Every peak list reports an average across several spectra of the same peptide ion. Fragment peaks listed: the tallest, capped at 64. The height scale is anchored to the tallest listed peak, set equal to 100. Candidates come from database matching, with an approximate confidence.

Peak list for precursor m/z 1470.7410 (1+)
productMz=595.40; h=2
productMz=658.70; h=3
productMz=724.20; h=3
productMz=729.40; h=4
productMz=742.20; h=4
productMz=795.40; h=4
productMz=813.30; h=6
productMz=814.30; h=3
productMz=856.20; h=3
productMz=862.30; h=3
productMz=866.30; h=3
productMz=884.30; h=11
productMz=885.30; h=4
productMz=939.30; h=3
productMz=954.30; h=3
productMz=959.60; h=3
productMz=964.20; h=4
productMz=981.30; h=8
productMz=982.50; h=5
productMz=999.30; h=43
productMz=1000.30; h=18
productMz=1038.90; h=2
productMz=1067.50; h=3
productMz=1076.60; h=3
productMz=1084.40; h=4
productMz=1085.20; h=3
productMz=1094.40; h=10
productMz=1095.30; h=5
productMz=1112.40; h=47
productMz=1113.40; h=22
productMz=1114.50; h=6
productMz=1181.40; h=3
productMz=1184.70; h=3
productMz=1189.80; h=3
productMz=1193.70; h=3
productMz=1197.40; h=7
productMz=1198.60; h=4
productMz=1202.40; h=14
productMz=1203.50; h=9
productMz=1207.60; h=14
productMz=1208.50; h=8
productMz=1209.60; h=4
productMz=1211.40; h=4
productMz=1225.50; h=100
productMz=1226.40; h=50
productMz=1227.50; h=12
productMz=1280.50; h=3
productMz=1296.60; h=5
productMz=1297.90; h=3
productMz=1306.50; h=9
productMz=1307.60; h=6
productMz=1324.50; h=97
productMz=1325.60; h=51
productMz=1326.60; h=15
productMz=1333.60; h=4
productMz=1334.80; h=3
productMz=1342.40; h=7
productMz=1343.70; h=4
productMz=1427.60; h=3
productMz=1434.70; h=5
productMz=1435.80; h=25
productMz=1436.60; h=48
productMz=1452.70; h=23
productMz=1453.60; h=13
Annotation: 884.30 [b(8)]; 999.30 [b(9) +D]; 1112.40 [b(10) +L]; 1225.50 [b(11) +I]; 1324.50 [b(12) +V]; 724.20 [b(6)-H2O]; 866.30 [b(8)-H2O]; 981.30 [b(9)-H2O]; 1094.40 [b(10)-H2O]; 1207.60 [b(11)-H2O]; 1306.50 [b(12)-H2O]; 1452.70 [parent-H2O]; 885.30 [b(8) 13C]; 1000.30 [b(9) 13C]; 1095.30 [b(10)-H2O 13C]; 1113.40 [b(10) 13C]; 1208.50 [b(11)-H2O 13C]; 1226.40 [b(11) 13C]; 1307.60 [b(12)-H2O 13C]; 1325.60 [b(12) 13C]
Best candidate: HMGWTEAADLIVK
Estimated confidence: 0.99
Formula: C66H103N17O19S | Share of listed intensity explained: 66% | Backbone bonds with an ion: 5 of 12 | Protein match: Isocitrate dehydrogenase [NADP] (icd, P08200) | Protein positions: 366-378 | Organism: Escherichia coli

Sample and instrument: The biological material was derived from Escherichia coli. Peptide fragmentation: CID. Fragment masses are of low resolution, good to about 0.5 m/z.